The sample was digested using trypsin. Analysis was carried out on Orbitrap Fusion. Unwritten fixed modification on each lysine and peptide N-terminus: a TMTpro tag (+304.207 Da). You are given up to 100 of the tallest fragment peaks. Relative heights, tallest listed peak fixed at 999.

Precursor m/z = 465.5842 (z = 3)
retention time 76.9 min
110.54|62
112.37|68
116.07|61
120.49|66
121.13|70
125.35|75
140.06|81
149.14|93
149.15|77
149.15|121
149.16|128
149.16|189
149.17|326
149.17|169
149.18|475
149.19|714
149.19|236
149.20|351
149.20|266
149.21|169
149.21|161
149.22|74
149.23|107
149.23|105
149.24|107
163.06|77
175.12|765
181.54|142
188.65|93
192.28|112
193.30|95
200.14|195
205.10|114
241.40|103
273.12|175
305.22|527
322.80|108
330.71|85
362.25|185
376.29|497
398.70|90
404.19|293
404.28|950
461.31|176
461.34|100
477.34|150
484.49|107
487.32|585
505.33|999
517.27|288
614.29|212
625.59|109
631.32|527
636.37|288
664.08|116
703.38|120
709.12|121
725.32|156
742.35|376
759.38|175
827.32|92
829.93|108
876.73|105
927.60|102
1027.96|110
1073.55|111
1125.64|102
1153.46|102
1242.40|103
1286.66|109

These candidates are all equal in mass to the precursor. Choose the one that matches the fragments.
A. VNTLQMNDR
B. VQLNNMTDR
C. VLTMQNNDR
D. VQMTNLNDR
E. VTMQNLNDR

E, i.e. VTMQNLNDR.

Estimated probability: 99%
Annotated peaks: 505.33: b2+ | 404.28: b1+ | 175.12: y1+ | 487.32: b2-H2O+ | 305.22: intact tag | 631.32: y5+ | 376.29: a1+ | 742.35: y6-NH3+ | 404.19: y3+ | 517.27: y4+ | 636.37: b3+ | 614.29: y5-NH3+ | 273.12: y2-NH3+ | 759.38: y6+ | 477.34: a2+